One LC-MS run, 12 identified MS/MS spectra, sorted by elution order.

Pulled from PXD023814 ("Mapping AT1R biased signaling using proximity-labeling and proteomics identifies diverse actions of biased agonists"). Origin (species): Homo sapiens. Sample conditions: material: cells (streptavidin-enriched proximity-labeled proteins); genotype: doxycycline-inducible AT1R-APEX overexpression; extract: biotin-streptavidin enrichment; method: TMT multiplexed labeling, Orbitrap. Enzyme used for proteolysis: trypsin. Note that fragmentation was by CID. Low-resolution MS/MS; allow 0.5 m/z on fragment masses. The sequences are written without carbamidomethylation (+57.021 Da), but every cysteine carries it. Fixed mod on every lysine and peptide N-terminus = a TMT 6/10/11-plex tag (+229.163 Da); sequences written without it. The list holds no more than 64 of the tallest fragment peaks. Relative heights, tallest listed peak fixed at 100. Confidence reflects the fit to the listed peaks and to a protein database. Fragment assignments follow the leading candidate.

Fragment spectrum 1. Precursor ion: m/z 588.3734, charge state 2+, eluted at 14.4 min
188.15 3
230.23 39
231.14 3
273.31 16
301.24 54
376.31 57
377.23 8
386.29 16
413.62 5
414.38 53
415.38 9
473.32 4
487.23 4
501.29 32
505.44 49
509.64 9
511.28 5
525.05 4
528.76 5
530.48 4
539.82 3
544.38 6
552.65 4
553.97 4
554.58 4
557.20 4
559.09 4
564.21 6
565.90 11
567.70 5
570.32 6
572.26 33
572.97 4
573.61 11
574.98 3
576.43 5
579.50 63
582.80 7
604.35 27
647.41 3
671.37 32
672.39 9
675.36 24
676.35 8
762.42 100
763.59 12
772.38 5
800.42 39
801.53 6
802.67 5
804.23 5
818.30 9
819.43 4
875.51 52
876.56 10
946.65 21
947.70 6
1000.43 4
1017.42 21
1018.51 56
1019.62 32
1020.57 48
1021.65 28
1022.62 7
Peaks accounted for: 376.31 = y(1)+ | 505.44 = y(2)+ | 604.35 = y(3)+ | 675.36 = y(4)+ | 762.42 = y(5)+ | 875.51 = y(6)+ | 301.24 = b(1)+ | 414.38 = b(2)+ | 501.29 = b(3)+ | 572.26 = b(4)+ | 671.37 = b(5)+ | 800.42 = b(6)+ | 487.23 = y(2)-H2O+ | 273.31 = a(1)+ | 386.29 = a(2)+ | 473.32 = a(3)+ | 544.38 = a(4)+ | 579.50 = prec-H2O++ | 377.23 = y(1)+ 13C | 415.38 = b(2)+ 13C | 672.39 = b(5)+ 13C | 676.35 = y(4)+ 13C | 763.59 = y(5)+ 13C | 801.53 = b(6)+ 13C | 876.56 = y(6)+ 13C
ID: AISAVEK
Assignment confidence: very strong, 99%
Monoisotopic mass: 1174.7327 Da | Precursor mass error: -0.4 ppm | Explained intensity: 64% | Residues whose order the peaks leave open: none

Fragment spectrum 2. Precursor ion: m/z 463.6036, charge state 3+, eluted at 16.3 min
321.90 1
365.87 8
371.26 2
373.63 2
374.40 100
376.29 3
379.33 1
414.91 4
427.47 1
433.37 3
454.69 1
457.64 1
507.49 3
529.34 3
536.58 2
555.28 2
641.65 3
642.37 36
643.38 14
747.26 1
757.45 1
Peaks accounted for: 376.29 = y(1)+ | 374.40 = y(4)++ | 529.34 = b(3)+ | 642.37 = b(4)+ | 507.49 = b(7)++ | 365.87 = y(4)-NH3++ | 643.38 = b(4)+ 13C
ID: VEAIPNCK
Assignment confidence: strong, 95%
Monoisotopic mass: 1387.7899 Da | Precursor mass error: -0.7 ppm | Explained intensity: 86% | Residues whose order the peaks leave open: V1-A3, P5-C7

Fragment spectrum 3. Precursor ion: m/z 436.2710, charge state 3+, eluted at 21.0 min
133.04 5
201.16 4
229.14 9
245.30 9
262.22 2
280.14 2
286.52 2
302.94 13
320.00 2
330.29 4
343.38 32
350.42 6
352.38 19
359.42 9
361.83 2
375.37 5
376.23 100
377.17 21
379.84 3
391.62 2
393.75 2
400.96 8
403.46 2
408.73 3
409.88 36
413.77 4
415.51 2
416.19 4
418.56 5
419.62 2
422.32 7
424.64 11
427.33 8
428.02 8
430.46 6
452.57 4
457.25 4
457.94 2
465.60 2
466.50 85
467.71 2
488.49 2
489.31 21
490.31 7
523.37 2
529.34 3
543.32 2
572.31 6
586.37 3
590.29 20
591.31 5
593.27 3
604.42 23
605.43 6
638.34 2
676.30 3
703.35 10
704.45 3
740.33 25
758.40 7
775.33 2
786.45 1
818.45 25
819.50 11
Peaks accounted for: 376.23 = y(1)+ | 489.31 = y(2)+ | 604.42 = y(3)+ | 302.94 = y(3)++ | 359.42 = y(4)++ | 590.29 = b(4)+ | 703.35 = b(5)+ | 352.38 = b(5)++ | 466.50 = b(7)++ | 586.37 = y(3)-H2O+ | 572.31 = b(4)-H2O+ | 343.38 = b(5)-H2O++ | 457.25 = b(7)-H2O++ | 245.30 = y(2)++ or b(3)++ | 409.88 = y(5)++ or b(6)++ | 818.45 = y(5)+ or b(6)+ | 377.17 = y(1)+ 13C | 490.31 = y(2)+ 13C | 591.31 = b(4)+ 13C | 605.43 = y(3)+ 13C | 704.45 = b(5)+ 13C
ID: ASTTLDIK
Assignment confidence: very strong, 98%
Monoisotopic mass: 1305.7910 Da | Precursor mass error: +0.2 ppm | Explained intensity: 71% | Residues whose order the peaks leave open: A1-T4

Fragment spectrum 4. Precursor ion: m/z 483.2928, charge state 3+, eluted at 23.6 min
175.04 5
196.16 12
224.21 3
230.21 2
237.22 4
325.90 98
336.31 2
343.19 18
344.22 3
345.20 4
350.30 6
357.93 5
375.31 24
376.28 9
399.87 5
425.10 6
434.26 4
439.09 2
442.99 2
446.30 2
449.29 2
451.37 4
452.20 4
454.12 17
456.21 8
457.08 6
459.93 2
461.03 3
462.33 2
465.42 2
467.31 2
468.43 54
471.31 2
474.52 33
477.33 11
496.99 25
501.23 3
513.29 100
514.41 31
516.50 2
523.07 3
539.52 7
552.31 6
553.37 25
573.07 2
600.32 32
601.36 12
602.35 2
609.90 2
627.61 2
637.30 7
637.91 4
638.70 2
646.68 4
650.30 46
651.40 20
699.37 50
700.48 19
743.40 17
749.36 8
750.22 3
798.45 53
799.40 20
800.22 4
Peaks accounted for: 175.04 = y(1)+ | 343.19 = y(3)+ | 456.21 = y(4)+ | 513.29 = y(5)+ | 650.30 = y(6)+ | 325.90 = y(6)++ | 749.36 = y(7)+ | 375.31 = y(7)++ | 474.52 = y(9)++ | 552.31 = y(11)++ | 345.20 = b(1)+ | 501.23 = b(3)+ | 600.32 = b(4)+ | 699.37 = b(5)+ | 798.45 = b(6)+ | 399.87 = b(6)++ | 468.43 = b(7)++ | 496.99 = b(8)++ | 553.37 = b(9)++ | 637.30 = b(11)++ | 477.33 = prec-H2O+++ | 514.41 = y(5)+ 13C | 601.36 = b(4)+ 13C | 651.40 = y(6)+ 13C | 700.48 = b(5)+ 13C | 750.22 = y(7)+ 13C | 799.40 = b(6)+ 13C
ID: DVGVVVHGLPAR
Assignment confidence: very strong, 99%
Monoisotopic mass: 1446.8510 Da | Precursor mass error: +3.9 ppm | Explained intensity: 82% | Residues whose order the peaks leave open: V2-G3, P10-A11

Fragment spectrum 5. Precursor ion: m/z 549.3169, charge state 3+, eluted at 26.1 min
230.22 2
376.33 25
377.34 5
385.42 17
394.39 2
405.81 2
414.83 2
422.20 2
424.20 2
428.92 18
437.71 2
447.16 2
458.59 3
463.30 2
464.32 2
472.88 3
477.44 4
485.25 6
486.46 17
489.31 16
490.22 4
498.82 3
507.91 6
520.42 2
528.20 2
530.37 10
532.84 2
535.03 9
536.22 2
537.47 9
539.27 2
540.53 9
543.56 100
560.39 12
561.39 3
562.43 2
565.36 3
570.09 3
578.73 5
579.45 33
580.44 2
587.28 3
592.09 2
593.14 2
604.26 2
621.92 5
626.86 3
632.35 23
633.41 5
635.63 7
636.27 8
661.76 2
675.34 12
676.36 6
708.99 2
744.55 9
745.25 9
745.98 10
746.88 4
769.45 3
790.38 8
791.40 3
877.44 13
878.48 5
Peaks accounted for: 376.33 = y(1)+ | 489.31 = y(2)+ | 560.39 = y(3)+ | 675.34 = y(4)+ | 790.38 = y(5)+ | 877.44 = y(6)+ | 507.91 = y(7)++ | 485.25 = b(3)+ | 632.35 = b(4)+ | 769.45 = b(5)+ | 385.42 = b(5)++ | 428.92 = b(6)++ | 486.46 = b(7)++ | 579.45 = b(9)++ | 377.34 = y(1)+ 13C | 490.22 = y(2)+ 13C | 561.39 = y(3)+ 13C | 633.41 = b(4)+ 13C | 676.36 = y(4)+ 13C | 791.40 = y(5)+ 13C | 878.48 = y(6)+ 13C
ID: AAIFHSDDALK
Assignment confidence: very strong, 99%
Monoisotopic mass: 1644.9241 Da | Precursor mass error: +2.9 ppm | Explained intensity: 48% | Residues whose order the peaks leave open: A1-I3

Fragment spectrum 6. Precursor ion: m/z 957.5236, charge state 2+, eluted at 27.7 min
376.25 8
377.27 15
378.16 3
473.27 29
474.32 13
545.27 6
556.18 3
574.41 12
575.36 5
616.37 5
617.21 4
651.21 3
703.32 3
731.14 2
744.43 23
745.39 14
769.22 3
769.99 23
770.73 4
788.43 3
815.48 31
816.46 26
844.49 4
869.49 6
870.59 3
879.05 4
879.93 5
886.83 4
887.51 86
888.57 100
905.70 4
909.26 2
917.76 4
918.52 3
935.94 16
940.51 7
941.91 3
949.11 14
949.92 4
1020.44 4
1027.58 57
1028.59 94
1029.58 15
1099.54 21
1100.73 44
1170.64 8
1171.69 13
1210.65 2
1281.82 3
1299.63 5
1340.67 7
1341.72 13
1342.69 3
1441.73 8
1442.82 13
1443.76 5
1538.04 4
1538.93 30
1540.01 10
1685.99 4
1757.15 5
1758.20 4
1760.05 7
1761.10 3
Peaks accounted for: 376.25 = y(1)+ | 473.27 = y(2)+ | 574.41 = y(3)+ | 703.32 = y(4)+ | 887.51 = y(6)+ | 1099.54 = y(8)+ | 1170.64 = y(9)+ | 377.27 = b(1)+ | 474.32 = b(2)+ | 545.27 = b(3)+ | 616.37 = b(4)+ | 744.43 = b(5)+ | 815.48 = b(6)+ | 1027.58 = b(8)+ | 1340.67 = b(11)+ | 1441.73 = b(12)+ | 1538.93 = b(13)+ | 869.49 = y(6)-H2O+ | 378.16 = b(1)+ 13C | 575.36 = y(3)+ 13C | 745.39 = b(5)+ 13C | 1540.01 = b(13)+ 13C
ID: FPAAQAPDPSETPK
Assignment confidence: very strong, 99%
Monoisotopic mass: 1913.0300 Da | Precursor mass error: +1.4 ppm | Explained intensity: 45% | Residues whose order the peaks leave open: P7-D8, P9-S10

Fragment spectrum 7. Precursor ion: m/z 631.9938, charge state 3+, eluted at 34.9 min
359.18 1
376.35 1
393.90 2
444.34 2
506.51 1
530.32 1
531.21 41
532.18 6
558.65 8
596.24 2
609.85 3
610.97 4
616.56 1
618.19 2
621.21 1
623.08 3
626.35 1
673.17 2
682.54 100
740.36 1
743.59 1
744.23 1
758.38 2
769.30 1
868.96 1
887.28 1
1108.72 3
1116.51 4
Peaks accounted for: 1108.72 = y(9)+ | 531.21 = b(3)+ | 682.54 = y(5)+ or y(11)++ | 532.18 = b(3)+ 13C
ID: ADDVRPEVTWSFSR
Assignment confidence: strong, 85%
Monoisotopic mass: 1892.9584 Da | Precursor mass error: +0.6 ppm | Explained intensity: 75% | Residues whose order the peaks leave open: A1-D3, V4-R5, P6-R14

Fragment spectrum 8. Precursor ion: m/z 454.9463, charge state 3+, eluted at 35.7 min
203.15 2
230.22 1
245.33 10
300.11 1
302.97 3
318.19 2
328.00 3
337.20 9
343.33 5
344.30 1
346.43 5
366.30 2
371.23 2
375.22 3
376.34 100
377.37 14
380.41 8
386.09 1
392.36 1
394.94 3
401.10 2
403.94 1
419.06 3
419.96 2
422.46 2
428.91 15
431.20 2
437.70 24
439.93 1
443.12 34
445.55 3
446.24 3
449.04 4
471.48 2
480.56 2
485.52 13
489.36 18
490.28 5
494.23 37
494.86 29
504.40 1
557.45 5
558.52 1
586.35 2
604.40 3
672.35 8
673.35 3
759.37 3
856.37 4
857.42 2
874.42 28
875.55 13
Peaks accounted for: 376.34 = y(1)+ | 489.36 = y(2)+ | 245.33 = y(2)++ | 604.40 = y(3)+ | 346.43 = y(4)++ | 343.33 = b(1)+ | 557.45 = b(3)+ | 672.35 = b(4)+ | 759.37 = b(5)+ | 380.41 = b(5)++ | 874.42 = b(6)+ | 437.70 = b(6)++ | 494.23 = b(7)++ | 371.23 = b(5)-H2O++ | 856.37 = b(6)-H2O+ | 428.91 = b(6)-H2O++ | 485.52 = b(7)-H2O++ | 337.20 = b(4)++ or y(4)-H2O++ | 449.04 = prec-H2O+++ | 377.37 = y(1)+ 13C | 490.28 = y(2)+ 13C | 558.52 = b(3)+ 13C | 673.35 = b(4)+ 13C | 857.42 = b(6)-H2O+ 13C | 875.55 = b(6)+ 13C
ID: LLTDSDLK
Assignment confidence: very strong, 99%
Monoisotopic mass: 1361.8172 Da | Precursor mass error: -0.1 ppm | Explained intensity: 75% | Residues whose order the peaks leave open: L2-T3

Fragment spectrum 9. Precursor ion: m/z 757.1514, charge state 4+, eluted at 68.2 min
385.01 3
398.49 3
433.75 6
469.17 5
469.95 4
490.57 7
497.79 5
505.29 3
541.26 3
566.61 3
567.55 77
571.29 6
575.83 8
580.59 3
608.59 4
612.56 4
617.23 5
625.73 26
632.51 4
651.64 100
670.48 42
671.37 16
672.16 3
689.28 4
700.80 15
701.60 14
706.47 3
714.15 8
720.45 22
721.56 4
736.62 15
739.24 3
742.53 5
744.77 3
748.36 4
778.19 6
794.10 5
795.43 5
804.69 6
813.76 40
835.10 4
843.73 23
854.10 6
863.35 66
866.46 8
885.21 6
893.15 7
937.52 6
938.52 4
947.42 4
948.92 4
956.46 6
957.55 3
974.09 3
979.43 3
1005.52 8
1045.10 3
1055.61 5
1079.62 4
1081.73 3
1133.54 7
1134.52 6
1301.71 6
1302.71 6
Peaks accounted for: 795.43 = y(6)+ | 979.43 = y(8)+ | 1133.54 = y(10)+ | 567.55 = y(10)++ | 1301.71 = y(12)+ | 651.64 = y(12)++ | 700.80 = y(13)++ | 736.62 = y(14)++ | 794.10 = y(15)++ | 843.73 = y(16)++ | 893.15 = y(17)++ | 1045.10 = y(20)++ | 571.29 = b(3)+ | 670.48 = b(4)+ | 866.46 = b(6)+ | 937.52 = b(7)+ | 1081.73 = b(9)+ | 720.45 = b(12)++ | 813.76 = b(14)++ | 863.35 = b(15)++ | 671.37 = b(4)+ 13C | 1134.52 = y(10)+ 13C | 1302.71 = y(12)+ 13C
ID: ELVVPVAGSCVVDAVPAPGPSPSLYCR
Assignment confidence: very strong, 99%
Monoisotopic mass: 3024.5616 Da | Precursor mass error: +4.9 ppm | Explained intensity: 69% | Residues whose order the peaks leave open: E1-V3, P5-V6, G8-S9, P16-A17, P18-G19, P20-S21, P22-R27

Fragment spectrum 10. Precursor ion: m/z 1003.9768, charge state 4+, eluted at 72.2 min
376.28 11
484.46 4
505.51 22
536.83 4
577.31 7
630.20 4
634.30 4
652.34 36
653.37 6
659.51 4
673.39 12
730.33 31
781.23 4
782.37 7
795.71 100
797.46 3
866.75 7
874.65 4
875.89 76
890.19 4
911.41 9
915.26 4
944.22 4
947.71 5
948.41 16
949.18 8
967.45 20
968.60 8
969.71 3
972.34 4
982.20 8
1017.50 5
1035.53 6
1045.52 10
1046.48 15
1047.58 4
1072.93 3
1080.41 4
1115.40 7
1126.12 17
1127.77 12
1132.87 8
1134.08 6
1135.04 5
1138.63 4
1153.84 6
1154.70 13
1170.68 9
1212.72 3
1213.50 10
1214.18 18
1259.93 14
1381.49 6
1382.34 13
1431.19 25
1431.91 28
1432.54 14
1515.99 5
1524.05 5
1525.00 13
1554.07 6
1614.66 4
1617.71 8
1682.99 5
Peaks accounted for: 376.28 = y(1)+ | 505.51 = y(2)+ | 652.34 = y(3)+ | 781.23 = y(4)+ | 967.45 = y(6)+ | 484.46 = y(6)++ | 577.31 = y(7)++ | 1132.87 = y(17)++ | 1212.72 = y(18)++ | 536.83 = b(7)++ | 673.39 = b(9)++ | 730.33 = b(10)++ | 795.71 = b(11)++ | 875.89 = b(12)++ | 1045.52 = b(15)++ | 634.30 = y(3)-H2O+ | 653.37 = y(3)+ 13C | 968.60 = y(6)+ 13C
ID: RVETNQDWSLMCPNECPGLDEVWGEEFEK
Assignment confidence: strong, 90%
Monoisotopic mass: 4011.8483 Da | Precursor mass error: +7.4 ppm | Explained intensity: 49% | Residues whose order the peaks leave open: R1-D7, W8-S9, P13-E15, C16-V22, G24-E25

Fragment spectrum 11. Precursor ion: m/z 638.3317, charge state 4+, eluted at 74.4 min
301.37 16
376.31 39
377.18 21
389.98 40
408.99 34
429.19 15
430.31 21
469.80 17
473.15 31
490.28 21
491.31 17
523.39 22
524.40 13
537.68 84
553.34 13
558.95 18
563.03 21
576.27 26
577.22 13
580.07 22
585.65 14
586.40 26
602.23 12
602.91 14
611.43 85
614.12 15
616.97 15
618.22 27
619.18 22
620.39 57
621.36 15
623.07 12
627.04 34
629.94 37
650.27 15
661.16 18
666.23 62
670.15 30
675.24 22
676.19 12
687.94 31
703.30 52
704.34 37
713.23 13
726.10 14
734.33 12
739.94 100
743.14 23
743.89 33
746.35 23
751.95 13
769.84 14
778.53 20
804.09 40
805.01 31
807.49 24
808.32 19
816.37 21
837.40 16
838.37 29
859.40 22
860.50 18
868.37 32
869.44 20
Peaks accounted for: 490.28 = y(4)+ | 618.22 = y(5)+ | 746.35 = y(6)+ | 859.40 = y(7)+ | 666.23 = y(11)++ | 804.09 = y(13)++ | 868.37 = y(14)++ | 703.30 = b(5)+ | 816.37 = b(6)+
ID: IGSSELQEFCPTILQQLDSR
Assignment confidence: very strong, 99%
Monoisotopic mass: 2549.2998 Da | Precursor mass error: -0.8 ppm | Explained intensity: 18% | Residues whose order the peaks leave open: I1-E5, E8-F9, C10-I13, L17-R20

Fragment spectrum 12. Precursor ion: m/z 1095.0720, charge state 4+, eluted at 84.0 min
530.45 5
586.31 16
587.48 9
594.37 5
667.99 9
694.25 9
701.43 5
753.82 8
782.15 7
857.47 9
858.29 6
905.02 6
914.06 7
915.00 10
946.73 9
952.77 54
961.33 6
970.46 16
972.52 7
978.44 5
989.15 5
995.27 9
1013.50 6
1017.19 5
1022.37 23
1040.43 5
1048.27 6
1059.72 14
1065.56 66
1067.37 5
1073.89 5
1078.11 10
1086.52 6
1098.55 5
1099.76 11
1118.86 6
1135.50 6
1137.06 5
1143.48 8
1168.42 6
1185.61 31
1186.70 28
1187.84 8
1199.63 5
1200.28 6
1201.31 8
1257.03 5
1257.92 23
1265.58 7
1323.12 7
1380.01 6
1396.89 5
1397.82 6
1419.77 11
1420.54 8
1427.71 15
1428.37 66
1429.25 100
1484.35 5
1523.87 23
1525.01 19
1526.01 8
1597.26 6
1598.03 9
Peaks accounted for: 586.31 = y(3)+ | 701.43 = y(4)+ | 594.37 = y(6)++ | 667.99 = y(7)++ | 782.15 = y(9)++ | 1199.63 = y(16)++ | 1257.03 = y(17)++ | 1427.71 = y(20)++ | 995.27 = y(21)+++ | 694.25 = b(4)+ | 857.47 = b(5)+ | 970.46 = b(6)+ | 1098.55 = b(7)+ | 1185.61 = b(8)+ | 1523.87 = b(11)+ | 1265.58 = b(9)-NH3+ | 858.29 = b(5)+ 13C | 1186.70 = b(8)+ 13C | 1525.01 = b(11)+ 13C
ID: GYEDYLQSPLQPLMDNLESQTYEVFEKDPIK
Assignment confidence: very strong, 99%
Monoisotopic mass: 4376.2383 Da | Precursor mass error: +4.7 ppm | Explained intensity: 28% | Residues whose order the peaks leave open: G1-D4, P9-L10, P12-M14, N16-Y22, E23-V24, E26-K27, P29-K31